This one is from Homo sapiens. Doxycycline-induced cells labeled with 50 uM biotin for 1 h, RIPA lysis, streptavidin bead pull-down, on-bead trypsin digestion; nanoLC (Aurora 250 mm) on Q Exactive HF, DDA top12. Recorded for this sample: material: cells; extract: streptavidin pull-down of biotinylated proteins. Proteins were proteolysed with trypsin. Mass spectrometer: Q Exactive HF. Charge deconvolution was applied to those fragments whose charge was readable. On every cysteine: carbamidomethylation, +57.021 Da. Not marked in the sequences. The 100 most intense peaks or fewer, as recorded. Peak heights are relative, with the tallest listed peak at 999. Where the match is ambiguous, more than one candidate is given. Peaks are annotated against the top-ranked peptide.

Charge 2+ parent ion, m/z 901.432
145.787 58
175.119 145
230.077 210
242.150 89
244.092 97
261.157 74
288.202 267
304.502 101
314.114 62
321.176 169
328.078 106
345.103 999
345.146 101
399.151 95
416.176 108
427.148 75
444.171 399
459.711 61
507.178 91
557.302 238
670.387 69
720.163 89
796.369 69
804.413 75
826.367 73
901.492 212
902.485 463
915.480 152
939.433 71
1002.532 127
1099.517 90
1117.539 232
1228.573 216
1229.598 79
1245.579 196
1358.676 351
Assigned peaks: y3 = 321.176, y5 = 557.302, y6 = 670.387, y9 = 915.480, y10 = 1002.532, y11 = 1117.539, y13 = 1358.676, b2 = 230.077, b3 = 345.103, b4 = 444.171, b12 = 1245.579, y11-H2O = 1099.517, y12-NH3 = 1228.573, b3-NH3 = 328.078, b4-NH3 = 427.148, a4 = 416.176, internal IQ = 242.150, internal QD = 244.092
Assignment: DNDVIQDSSSALHVSSK
ID confidence: 99%
Modifications: none
Calculated monoisotopic mass: 1800.8490 Da
Backbone bonds with an ion: 9 of 16
Neutral mass: 1800.849 Da